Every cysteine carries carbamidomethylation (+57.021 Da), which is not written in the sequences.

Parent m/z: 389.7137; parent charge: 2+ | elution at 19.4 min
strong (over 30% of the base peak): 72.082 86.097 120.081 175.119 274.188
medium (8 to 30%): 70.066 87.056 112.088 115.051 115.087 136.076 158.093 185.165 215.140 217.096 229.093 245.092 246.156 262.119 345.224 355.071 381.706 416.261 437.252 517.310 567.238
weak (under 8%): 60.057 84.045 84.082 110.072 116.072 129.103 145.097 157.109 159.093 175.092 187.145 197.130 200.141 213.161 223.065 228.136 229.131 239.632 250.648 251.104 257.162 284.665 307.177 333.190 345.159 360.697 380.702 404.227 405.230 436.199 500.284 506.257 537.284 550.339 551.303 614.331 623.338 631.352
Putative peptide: FNTAVAR
Est. probability: 0.99
Modifications: none
Elemental formula: C34H55N11O10
Precursor error: -0.6 ppm
Cleavages seen: 6 of 6
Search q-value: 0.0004
Order not fixed by the main ion series: none
Interpreted peaks: 72.082 (Imm-V) | 87.056 (Imm-N) | 112.088 (Imm-R-NH3) | 120.081 (Imm-F) | 157.109 (y1-H2O) | 158.093 (y1-NH3) | 175.119 (y1) | 229.131 (y2-NH3) | 245.092 (b2-NH3) | 246.156 (y2) | 250.648 (y5-NH3++) | 262.119 (b2) | 307.177 (y6-H2O++) | 345.159 (b3-H2O) | 345.224 (y3) | 416.261 (y4) | 500.284 (y5-NH3) | 517.310 (y5) | 614.331 (y6-NH3) | 631.352 (y6)

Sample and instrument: Material from Frankia alni ACN14a was analysed. Conditions of this sample: strain: ACN14a. Cleaved with trypsin. Instrument of acquisition: Q Exactive.